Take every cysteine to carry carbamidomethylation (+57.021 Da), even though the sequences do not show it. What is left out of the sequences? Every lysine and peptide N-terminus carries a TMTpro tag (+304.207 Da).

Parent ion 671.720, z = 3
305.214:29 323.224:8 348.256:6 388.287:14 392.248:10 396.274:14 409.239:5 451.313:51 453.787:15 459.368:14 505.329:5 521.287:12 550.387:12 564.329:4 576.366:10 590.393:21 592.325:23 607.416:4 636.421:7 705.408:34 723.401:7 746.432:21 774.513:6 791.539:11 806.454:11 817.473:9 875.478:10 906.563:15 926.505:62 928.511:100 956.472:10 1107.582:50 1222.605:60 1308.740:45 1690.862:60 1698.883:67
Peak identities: 451.313 = y1; 607.416 = y2; 791.539 = y4; 396.274 = y4^2+; 906.563 = y5; 453.787 = y5^2+; 1308.740 = y9; 392.248 = b1; 521.287 = b2; 592.325 = b3; 705.408 = b4; 806.454 = b5; 1107.582 = b8; 1222.605 = b9; 590.393 = y2-NH3; 774.513 = y4-NH3; 875.478 = b6-H2O; 564.329 = a3; 305.214 = intact tag
Likeliest peptide: SEAITSVDDAIRK (high)
Chemical formula: C74[13C]14H151N19[15N]4O29; Intensity explained: 50%; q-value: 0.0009; Protein match: Epidermal growth factor receptor kinase substrate 8-like protein 2 (EPS8L2, Q9H6S3); Protein positions: 65-77; Observed mass: 2012.138 Da; Order not fixed by the main ion series: S6-D8, A10-I11

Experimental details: The biological source of the sample is Homo sapiens. Recorded for this sample: run type: fraction series; extract: whole proteome (no phospho-enrichment); tmt channels: vehicle (DMSO) or ALK inhibitor (AL1), monoculture or coculture with fibroblasts, 4 replicates each; fraction: 12. Proteolysis was carried out with trypsin. These spectra were measured on Q Exactive.